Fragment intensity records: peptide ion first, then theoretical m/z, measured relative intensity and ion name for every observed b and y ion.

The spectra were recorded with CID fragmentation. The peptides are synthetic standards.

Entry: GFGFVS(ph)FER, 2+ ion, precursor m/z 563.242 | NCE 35
m/z: 175.119 | I: 170 [y1]
m/z: 205.097 | I: 370 [b2]
m/z: 262.119 | I: 320 [b3]
m/z: 304.162 | I: 190 [y2]
m/z: 359.152 | I: 90 [y5^2+]
m/z: 409.187 | I: 420 [b4]
m/z: 432.686 | I: 270 [y6^2+]
m/z: 451.230 | I: 220 [y3]
m/z: 461.197 | I: 609 [y7^2+]
m/z: 508.255 | I: 569 [b5]
m/z: 534.731 | I: 460 [y8^2+]
m/z: 618.228 | I: 999 [y4]
m/z: 675.254 | I: 10 [b6]
m/z: 717.297 | I: 889 [y5]
m/z: 822.322 | I: 20 [b7]
m/z: 864.365 | I: 270 [y6]
m/z: 921.387 | I: 869 [y7]
m/z: 951.365 | I: 80 [b8]

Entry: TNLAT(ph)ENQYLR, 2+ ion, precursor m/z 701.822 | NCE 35
m/z: 216.098 | I: 160 [b2]
m/z: 288.203 | I: 150 [y2]
m/z: 329.182 | I: 240 [b3]
m/z: 400.219 | I: 150 [b4]
m/z: 411.709 | I: 10 [y6^2+]
m/z: 451.266 | I: 460 [y3]
m/z: 502.216 | I: 20 [y7^2+]
m/z: 537.734 | I: 50 [y8^2+]
m/z: 579.325 | I: 200 [y4]
m/z: 581.233 | I: 10 [b5]
m/z: 594.276 | I: 460 [y9^2+]
m/z: 651.298 | I: 30 [y10^2+]
m/z: 693.368 | I: 999 [y5]
m/z: 710.276 | I: 30 [b6]
m/z: 822.410 | I: 240 [y6]
m/z: 824.319 | I: 50 [b7]
m/z: 952.377 | I: 120 [b8]
m/z: 1003.424 | I: 360 [y7]
m/z: 1074.462 | I: 360 [y8]
m/z: 1115.441 | I: 60 [b9]
m/z: 1187.546 | I: 150 [y9]
m/z: 1228.525 | I: 60 [b10]

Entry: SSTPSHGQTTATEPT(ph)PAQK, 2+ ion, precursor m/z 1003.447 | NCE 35
m/z: 346.208 | I: 20 [y3]
m/z: 443.261 | I: 779 [y4]
m/z: 460.204 | I: 10 [b5]
m/z: 578.765 | I: 50 [b12^2+]
m/z: 597.263 | I: 70 [b6]
m/z: 624.275 | I: 110 [y5]
m/z: 654.284 | I: 50 [b7]
m/z: 691.813 | I: 20 [b14^2+]
m/z: 721.328 | I: 539 [y6]
m/z: 773.849 | I: 110 [y14^2+]
m/z: 782.343 | I: 170 [b8]
m/z: 817.365 | I: 500 [y15^2+]
m/z: 850.371 | I: 20 [y7]
m/z: 865.891 | I: 480 [y16^2+]
m/z: 866.365 | I: 180 [b17^2+]
m/z: 883.390 | I: 130 [b9]
m/z: 916.415 | I: 140 [y17^2+]
m/z: 930.394 | I: 140 [b18^2+]
m/z: 951.418 | I: 110 [y8]
m/z: 959.931 | I: 30 [y18^2+]
m/z: 984.438 | I: 110 [b10]
m/z: 1022.455 | I: 80 [y9]
m/z: 1055.475 | I: 140 [b11]
m/z: 1123.503 | I: 110 [y10]
m/z: 1156.523 | I: 160 [b12]
m/z: 1224.551 | I: 110 [y11]
m/z: 1285.566 | I: 999 [b13]
m/z: 1382.618 | I: 30 [b14]
m/z: 1409.631 | I: 150 [y13]
m/z: 1546.690 | I: 60 [y14]
m/z: 1563.632 | I: 90 [b15]
m/z: 1633.722 | I: 30 [y15]
m/z: 1730.775 | I: 30 [y16]
m/z: 1731.722 | I: 50 [b17]
m/z: 1859.781 | I: 10 [b18]

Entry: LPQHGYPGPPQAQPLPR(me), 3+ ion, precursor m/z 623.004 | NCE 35
m/z: 248.666 | I: 20 [y4^2+]
m/z: 286.187 | I: 40 [y2]
m/z: 399.271 | I: 10 [y3]
m/z: 425.714 | I: 30 [b8^2+]
m/z: 460.769 | I: 150 [y8^2+]
m/z: 474.240 | I: 200 [b9^2+]
m/z: 476.262 | I: 20 [b4]
m/z: 496.324 | I: 669 [y4]
m/z: 509.296 | I: 230 [y9^2+]
m/z: 522.767 | I: 40 [b10^2+]
m/z: 533.283 | I: 20 [b5]
m/z: 537.806 | I: 20 [y10^2+]
m/z: 586.333 | I: 999 [y11^2+]
m/z: 667.864 | I: 30 [y12^2+]
m/z: 686.344 | I: 430 [b13^2+]
m/z: 695.420 | I: 150 [y6]
m/z: 696.346 | I: 470 [b6]
m/z: 734.870 | I: 10 [b14^2+]
m/z: 764.905 | I: 10 [y14^2+]
m/z: 791.412 | I: 40 [b15^2+]
m/z: 793.399 | I: 20 [b7]
m/z: 823.478 | I: 30 [y7]
m/z: 850.421 | I: 190 [b8]
m/z: 920.531 | I: 190 [y8]
m/z: 947.473 | I: 20 [b9]
m/z: 1172.585 | I: 20 [b11]
m/z: 1243.622 | I: 20 [b12]

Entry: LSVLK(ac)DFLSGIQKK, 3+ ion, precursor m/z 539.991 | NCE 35
m/z: 201.123 | I: 60 [b2]
m/z: 300.192 | I: 20 [b3]
m/z: 330.706 | I: 10 [y6^2+]
m/z: 413.276 | I: 10 [b4]
m/z: 460.782 | I: 40 [y8^2+]
m/z: 518.295 | I: 60 [y9^2+]
m/z: 573.372 | I: 10 [y5]
m/z: 603.348 | I: 200 [y10^2+]
m/z: 660.404 | I: 500 [y6]
m/z: 698.408 | I: 10 [b6]
m/z: 709.424 | I: 999 [y12^2+]
m/z: 752.940 | I: 509 [y13^2+]
m/z: 845.477 | I: 20 [b7]

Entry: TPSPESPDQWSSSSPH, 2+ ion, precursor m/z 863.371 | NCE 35
m/z: 253.130 | I: 60 [y2]
m/z: 286.140 | I: 20 [b3]
m/z: 340.162 | I: 50 [y3]
m/z: 383.193 | I: 30 [b4]
m/z: 427.194 | I: 60 [y4]
m/z: 512.235 | I: 100 [b5]
m/z: 514.226 | I: 130 [y5]
m/z: 564.241 | I: 70 [y10^2+]
m/z: 599.267 | I: 120 [b6]
m/z: 601.258 | I: 280 [y6]
m/z: 607.757 | I: 90 [y11^2+]
m/z: 672.279 | I: 60 [y12^2+]
m/z: 696.320 | I: 50 [b7]
m/z: 720.805 | I: 999 [y13^2+]
m/z: 764.321 | I: 699 [y14^2+]
m/z: 787.337 | I: 310 [y7]
m/z: 811.347 | I: 260 [b8]
m/z: 812.847 | I: 140 [y15^2+]
m/z: 915.396 | I: 170 [y8]
m/z: 939.405 | I: 110 [b9]
m/z: 1030.422 | I: 90 [y9]
m/z: 1125.485 | I: 110 [b10]
m/z: 1127.475 | I: 839 [y10]
m/z: 1212.517 | I: 60 [b11]
m/z: 1214.507 | I: 529 [y11]
m/z: 1299.549 | I: 10 [b12]
m/z: 1343.550 | I: 50 [y12]
m/z: 1386.581 | I: 40 [b13]
m/z: 1440.603 | I: 360 [y13]
m/z: 1473.613 | I: 140 [b14]
m/z: 1527.635 | I: 100 [y14]
m/z: 1570.666 | I: 20 [b15]

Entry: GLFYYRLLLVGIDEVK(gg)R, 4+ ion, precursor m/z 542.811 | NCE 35
m/z: 171.113 | I: 20 [b2]
m/z: 318.181 | I: 20 [b3]
m/z: 400.708 | I: 10 [b6^2+]
m/z: 417.257 | I: 10 [y2]
m/z: 437.243 | I: 10 [y6^2+]
m/z: 457.250 | I: 20 [b7^2+]
m/z: 465.754 | I: 50 [y7^2+]
m/z: 481.245 | I: 10 [b4]
m/z: 513.792 | I: 90 [b8^2+]
m/z: 515.288 | I: 80 [y8^2+]
m/z: 516.325 | I: 20 [y3]
m/z: 563.333 | I: 80 [y13^3+]
m/z: 570.334 | I: 30 [b9^2+]
m/z: 571.830 | I: 80 [y9^2+]
m/z: 617.688 | I: 230 [y14^3+]
m/z: 619.868 | I: 20 [b10^2+]
m/z: 628.372 | I: 20 [y10^2+]
m/z: 666.711 | I: 999 [y15^3+]
m/z: 684.914 | I: 20 [y11^2+]
m/z: 760.395 | I: 20 [y5]